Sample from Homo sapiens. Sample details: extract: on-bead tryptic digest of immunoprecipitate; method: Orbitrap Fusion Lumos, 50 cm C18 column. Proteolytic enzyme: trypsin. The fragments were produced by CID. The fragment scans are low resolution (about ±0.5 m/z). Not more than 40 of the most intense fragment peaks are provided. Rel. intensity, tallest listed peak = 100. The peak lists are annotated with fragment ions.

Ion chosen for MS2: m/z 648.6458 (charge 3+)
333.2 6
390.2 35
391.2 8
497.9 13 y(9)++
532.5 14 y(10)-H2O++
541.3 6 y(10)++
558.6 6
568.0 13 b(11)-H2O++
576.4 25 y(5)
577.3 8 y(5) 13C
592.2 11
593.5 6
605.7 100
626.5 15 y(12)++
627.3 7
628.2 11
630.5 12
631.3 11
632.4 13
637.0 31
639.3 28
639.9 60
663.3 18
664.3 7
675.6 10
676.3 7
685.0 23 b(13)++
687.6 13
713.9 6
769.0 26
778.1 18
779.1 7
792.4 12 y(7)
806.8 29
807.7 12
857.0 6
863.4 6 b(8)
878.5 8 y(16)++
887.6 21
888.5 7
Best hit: TSVYIELGSDSSEDTVNK
How sure: 90%
Cleavages seen: 6 of 17; Precursor neutral mass: 1942.916 Da